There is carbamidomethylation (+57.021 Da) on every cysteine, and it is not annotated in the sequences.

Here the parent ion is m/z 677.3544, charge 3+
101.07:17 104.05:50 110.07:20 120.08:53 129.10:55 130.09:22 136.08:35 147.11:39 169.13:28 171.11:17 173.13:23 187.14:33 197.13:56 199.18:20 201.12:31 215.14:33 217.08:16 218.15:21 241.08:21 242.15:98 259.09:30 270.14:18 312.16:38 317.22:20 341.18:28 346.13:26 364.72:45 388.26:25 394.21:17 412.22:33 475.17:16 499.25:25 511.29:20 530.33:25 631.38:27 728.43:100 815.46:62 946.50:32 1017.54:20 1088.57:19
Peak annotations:
mz,ion
147.11,y1
218.15,y2
317.22,y3
388.26,y4
530.33,y6
631.38,y7
728.43,y8
364.72,y8++
815.46,y9
946.50,y10
1017.54,y11
1088.57,y12
242.15,b3
129.10,y1-H2O
130.09,y1-NH3
201.12,y2-NH3
101.07,a2
171.11,AV internal
217.08,SE internal
241.08,EE-H2O internal
259.09,EE internal
270.14,PTA internal
341.18,PTAA internal
346.13,SEE internal
412.22,PTAAA internal
475.17,SEEE internal
511.29,PTAAAV internal
104.05,imm(M)
Possible sequences: {"GAILSEEELAAMSPTAAAVAK": "confident"}
Elemental formula: C87H148N22O31S | Precursor mass error: +0.6 ppm | Bonds covered: 12 of 20 | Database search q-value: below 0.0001 | Taxon: Mus musculus

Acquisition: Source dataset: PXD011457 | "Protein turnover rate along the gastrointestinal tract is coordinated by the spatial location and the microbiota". The material is from Mus musculus. The sample: fraction: SAX fraction pH 3. Digestion protease: trypsin. Fragmentation type: HCD.